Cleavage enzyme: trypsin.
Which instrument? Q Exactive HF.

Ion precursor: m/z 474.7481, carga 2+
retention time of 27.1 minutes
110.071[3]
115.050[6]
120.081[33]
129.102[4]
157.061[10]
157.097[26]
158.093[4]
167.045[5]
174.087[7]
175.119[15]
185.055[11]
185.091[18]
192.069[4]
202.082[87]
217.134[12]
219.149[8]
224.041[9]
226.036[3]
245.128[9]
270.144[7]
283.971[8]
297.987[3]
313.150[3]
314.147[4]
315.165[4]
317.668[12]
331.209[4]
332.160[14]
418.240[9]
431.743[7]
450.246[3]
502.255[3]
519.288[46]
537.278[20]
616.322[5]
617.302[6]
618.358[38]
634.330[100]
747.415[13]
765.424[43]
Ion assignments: 175.119 [y1 +R], 450.246 [y3 +QF], 537.278 [y4 +S], 634.330 [y5 +P], 317.668 [y5^2], 747.415 [y6 +L], 202.082 [b2 +SN], 315.165 [b3 +L], 158.093 [y1-NH3], 616.322 [y5-H2O], 617.302 [y5-NH3], 185.055 [b2-NH3], 174.087 [a2], 313.150 [int(PSQ)], 120.081 [imm. F]
Call: SNLPSQFR - near certain, 99%
Modified residues: none | Molecular formula: C41H65N13O13 | Calculated mass: 947.4825 Da | Mass error: -0.9 ppm | Matched intensity: 52% | Bonds covered: 5 of 7 | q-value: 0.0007 | Order not shown by the fragments: S1-N2, Q6-F7
Looks chimeric with: SPFVTSGVR (2+), giving 185.091 [b2], 331.209 [y3], 332.160 [b3], 418.240 [y4], 519.288 [y5], 618.358 [y6], 765.424 [y7]